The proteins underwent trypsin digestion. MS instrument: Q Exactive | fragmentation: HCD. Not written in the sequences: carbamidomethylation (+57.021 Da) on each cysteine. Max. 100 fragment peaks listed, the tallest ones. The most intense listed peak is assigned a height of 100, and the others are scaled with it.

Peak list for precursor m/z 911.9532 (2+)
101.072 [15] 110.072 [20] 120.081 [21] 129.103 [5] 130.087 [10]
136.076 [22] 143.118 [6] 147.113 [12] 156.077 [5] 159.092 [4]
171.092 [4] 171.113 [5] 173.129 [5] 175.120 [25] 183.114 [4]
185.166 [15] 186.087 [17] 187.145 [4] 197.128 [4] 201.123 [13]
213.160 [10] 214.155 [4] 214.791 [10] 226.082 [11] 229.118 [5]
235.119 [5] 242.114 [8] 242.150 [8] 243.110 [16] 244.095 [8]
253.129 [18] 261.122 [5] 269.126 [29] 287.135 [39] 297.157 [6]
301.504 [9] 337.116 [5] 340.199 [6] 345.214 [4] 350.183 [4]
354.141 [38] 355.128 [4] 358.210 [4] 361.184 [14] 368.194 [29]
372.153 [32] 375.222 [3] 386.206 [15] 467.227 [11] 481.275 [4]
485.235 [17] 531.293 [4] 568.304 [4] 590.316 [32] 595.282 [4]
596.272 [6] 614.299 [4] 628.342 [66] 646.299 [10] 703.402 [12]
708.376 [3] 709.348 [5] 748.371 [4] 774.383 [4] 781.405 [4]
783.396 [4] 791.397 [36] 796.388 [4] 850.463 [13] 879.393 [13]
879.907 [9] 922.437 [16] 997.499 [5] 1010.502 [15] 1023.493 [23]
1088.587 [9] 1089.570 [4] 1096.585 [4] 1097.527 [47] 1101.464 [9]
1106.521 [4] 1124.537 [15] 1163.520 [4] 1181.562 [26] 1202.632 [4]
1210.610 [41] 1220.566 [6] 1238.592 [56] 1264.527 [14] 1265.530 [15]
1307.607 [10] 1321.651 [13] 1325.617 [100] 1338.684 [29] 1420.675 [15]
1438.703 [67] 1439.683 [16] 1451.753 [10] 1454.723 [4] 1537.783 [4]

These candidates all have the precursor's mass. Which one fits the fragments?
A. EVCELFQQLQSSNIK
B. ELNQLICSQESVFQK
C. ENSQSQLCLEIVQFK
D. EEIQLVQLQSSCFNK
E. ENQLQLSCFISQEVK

Answer: E (ENQLQLSCFISQEVK). Matching the b and y ions to the spectrum gives 2 for A, 3 for B, 2 for C, 3 for D and 13 for E.

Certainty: 99%
Ion assignments:
147.113 y1
375.222 y3
590.316 y5
703.402 y6
850.463 y7
1010.502 y8
1097.527 y9
1210.610 y10
1338.684 y11
1451.753 y12
244.095 b2
372.153 b3
485.235 b4
129.103 y1-H2O
130.087 y1-NH3
1321.651 y11-NH3
781.405 y13-H2O++
226.082 b2-H2O
354.141 b3-H2O
355.128 b3-NH3
467.227 b4-H2O
595.282 b5-H2O
596.272 b5-NH3
708.376 b6-H2O
709.348 b6-NH3
796.388 b7-NH3
101.072 imm Q
120.081 imm F